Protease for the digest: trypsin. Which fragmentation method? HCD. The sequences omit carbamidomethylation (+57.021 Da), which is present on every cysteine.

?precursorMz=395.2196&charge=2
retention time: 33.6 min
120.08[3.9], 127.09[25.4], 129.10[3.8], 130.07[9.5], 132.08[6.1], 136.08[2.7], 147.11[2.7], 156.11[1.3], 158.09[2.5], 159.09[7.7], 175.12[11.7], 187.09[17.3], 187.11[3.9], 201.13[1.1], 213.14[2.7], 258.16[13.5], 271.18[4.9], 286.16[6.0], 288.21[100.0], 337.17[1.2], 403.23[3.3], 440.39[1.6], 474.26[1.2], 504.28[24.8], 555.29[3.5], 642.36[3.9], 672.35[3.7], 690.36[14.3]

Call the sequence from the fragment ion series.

The neutral mass is 788.425 Da for the 2+ precursor at m/z 395.2196.

From a start of water plus a proton (19.018), the y ions read from the C-terminal end:
y1 175.12: +156.10 = R
y2 288.21: +113.09 = L/I
y3 403.23: +115.02 = D
y4 504.28: +101.05 = T
y5 690.36: +186.08 = W
Remaining mass between the last y ion and MH+: 99.07 = V

Match: VWTDLR, calculated mass 788.418 Da. Caveat: nothing in these steps tells L from I.

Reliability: near certain, 99%
Marked peaks:
  175.12 y1 +R
  288.21 y2 +L
  403.23 y3 +D
  504.28 y4 +T
  690.36 y5 +W
  286.16 b2 +VW
  158.09 y1-NH3
  271.18 y2-NH3
  672.35 y5-H2O
  337.17 y5-NH3++
  258.16 a2
  159.09 imm. W